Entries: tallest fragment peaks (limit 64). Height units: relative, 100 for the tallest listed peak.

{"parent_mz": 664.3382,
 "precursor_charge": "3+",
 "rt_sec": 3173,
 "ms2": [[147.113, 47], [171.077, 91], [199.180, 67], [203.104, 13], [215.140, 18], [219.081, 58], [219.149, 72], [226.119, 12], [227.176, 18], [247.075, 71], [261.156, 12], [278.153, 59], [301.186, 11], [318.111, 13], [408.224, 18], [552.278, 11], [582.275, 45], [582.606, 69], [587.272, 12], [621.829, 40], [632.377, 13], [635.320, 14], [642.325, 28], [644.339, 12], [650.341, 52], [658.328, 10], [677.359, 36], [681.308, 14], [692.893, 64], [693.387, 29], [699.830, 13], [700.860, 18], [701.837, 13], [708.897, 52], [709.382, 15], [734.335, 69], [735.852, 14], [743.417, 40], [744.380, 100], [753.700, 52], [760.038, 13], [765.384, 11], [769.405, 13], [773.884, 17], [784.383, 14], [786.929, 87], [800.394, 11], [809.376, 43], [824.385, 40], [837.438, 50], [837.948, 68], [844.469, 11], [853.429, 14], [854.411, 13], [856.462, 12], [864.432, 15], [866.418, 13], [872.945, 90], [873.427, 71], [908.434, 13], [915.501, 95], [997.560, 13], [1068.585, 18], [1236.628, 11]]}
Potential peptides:
1. N[Deamidated]MATSTPVARGGGLPATFNK [0.90]
Mods: deamidation on N1; Molecular formula: C85H139N25O28S; Theoretical neutral mass: 1989.9942 Da; Precursor mass error: -0.7 ppm; Intensity explained: 23%; Bonds covered: 9 of 19; Taxon: Homo sapiens; Stretches of unproven order: N1-M2, P7-L14, P15-T17
Fragment ions: 147.113 is y1 | 219.081 is a2 | 247.075 is b2 | 261.156 is y2 | 318.111 is b3 | 408.224 is y3 | 658.328 is p-H2O+++ | 677.359 is y6 | 692.893 is y14++ | 743.417 is y15++ | 786.929 is y16++ | 837.438 is y17++

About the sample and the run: The sample analysed here came from Homo sapiens. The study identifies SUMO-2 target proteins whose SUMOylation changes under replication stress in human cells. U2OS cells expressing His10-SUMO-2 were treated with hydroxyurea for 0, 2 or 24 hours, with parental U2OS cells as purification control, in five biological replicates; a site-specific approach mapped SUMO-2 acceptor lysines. Recorded for this sample: strain: U2OS; treatment: untreated; time: 0 h; extract: His10-SUMO-2 conjugate purification (denaturing). Protease used: trypsin. Which fragmentation method? HCD.